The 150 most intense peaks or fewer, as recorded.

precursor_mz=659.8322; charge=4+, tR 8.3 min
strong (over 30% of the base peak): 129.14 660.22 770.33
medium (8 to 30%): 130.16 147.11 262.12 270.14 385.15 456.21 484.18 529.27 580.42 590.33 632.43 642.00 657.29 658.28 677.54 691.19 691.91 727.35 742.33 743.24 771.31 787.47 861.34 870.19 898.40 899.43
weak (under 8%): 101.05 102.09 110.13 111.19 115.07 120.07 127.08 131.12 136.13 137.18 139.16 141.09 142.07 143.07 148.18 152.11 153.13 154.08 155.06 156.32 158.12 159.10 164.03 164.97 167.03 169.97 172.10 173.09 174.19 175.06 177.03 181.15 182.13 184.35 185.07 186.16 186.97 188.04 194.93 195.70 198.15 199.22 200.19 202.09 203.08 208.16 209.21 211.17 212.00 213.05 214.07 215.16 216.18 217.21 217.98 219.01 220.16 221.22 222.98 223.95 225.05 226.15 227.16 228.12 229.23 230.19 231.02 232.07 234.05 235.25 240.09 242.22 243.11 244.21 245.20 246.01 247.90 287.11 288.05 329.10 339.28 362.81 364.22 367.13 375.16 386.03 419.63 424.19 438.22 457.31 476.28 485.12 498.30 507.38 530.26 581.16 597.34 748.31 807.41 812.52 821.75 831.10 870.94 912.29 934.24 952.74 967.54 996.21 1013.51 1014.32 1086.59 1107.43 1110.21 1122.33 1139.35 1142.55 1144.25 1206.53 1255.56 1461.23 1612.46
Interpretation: ARWDQLKPGDDVIETGQHNTLDK (confidence 0.99)
Chemical formula: C113H178N34O39 | Precursor mass error: +0.2 ppm | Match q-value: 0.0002
Identified fragments: [(147.11, "y1"), (262.12, "y2"), (375.16, "y3"), (476.28, "y4"), (590.33, "y5"), (727.35, "y6"), (364.22, "y6^2+"), (912.29, "y8"), (1013.51, "y9"), (507.38, "y9^2+"), (870.19, "y16^2+"), (580.42, "y16^3+"), (934.24, "y17^2+"), (228.12, "b2"), (529.27, "b4"), (657.29, "b5"), (329.10, "b5^2+"), (770.33, "b6"), (898.40, "b7"), (498.30, "b8^2+"), (642.00, "b11^2+"), (691.19, "b12^2+"), (748.31, "b13^2+"), (831.10, "b22^3+"), (129.14, "y1-H2O"), (244.21, "y2-H2O"), (211.17, "b2-NH3"), (861.34, "y16-NH3^2+ or y16-H2O^2+"), (110.13, "immonium H"), (159.10, "immonium W"), (530.26, "b4 iso1"), (658.28, "b5 iso1"), (771.31, "b6 iso1"), (899.43, "b7 iso1")]

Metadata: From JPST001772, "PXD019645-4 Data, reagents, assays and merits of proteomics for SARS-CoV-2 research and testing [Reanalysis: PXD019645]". Digest: trypsin. Acquisition instrument: Orbitrap Fusion Lumos. Fragment tolerance: 0.5 m/z.